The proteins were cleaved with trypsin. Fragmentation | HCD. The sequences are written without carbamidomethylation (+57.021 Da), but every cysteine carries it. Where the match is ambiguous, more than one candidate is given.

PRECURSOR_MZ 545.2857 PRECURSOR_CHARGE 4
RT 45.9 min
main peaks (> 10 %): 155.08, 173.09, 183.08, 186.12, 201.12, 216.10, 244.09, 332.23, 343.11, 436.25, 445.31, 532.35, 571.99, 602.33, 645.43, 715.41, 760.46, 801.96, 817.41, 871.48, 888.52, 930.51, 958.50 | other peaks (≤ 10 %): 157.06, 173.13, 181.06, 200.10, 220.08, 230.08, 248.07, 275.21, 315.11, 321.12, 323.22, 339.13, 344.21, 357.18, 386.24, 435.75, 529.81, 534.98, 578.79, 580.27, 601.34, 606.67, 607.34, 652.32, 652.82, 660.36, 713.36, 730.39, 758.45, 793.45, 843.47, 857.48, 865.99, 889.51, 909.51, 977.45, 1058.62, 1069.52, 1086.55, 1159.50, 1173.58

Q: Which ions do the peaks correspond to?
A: 275.21: y2; 332.23: y3; 445.31: y4; 532.35: y5; 645.43: y6; 323.22: y6(2+); 760.46: y7; 888.52: y8; 1058.62: y10; 529.81: y10(2+); 758.45: y14(2+); 801.96: y15(2+); 534.98: y15(3+); 865.99: y16(2+); 909.51: y17(2+); 606.67: y17(3+); 871.48: y8-NH3; 435.75: y8-H2O(2+); 436.25: y8-NH3(2+); 793.45: y15-NH3(2+); 857.48: y16-NH3(2+); 183.08: b2-H2O; 343.11: b3-H2O; 580.27: b11-H2O(2+); 173.09: a2; 173.13: int. IS-CO; 186.12: int. GK; 201.12: int. IS; 216.10: int. SQ; 220.08: int. CS-CO; 244.09: int. QD; 248.07: int. CS; 357.18: int. LQD; 386.24: int. SIGK

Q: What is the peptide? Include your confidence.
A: EACSQSSRLTGLQDISIGKK [confident]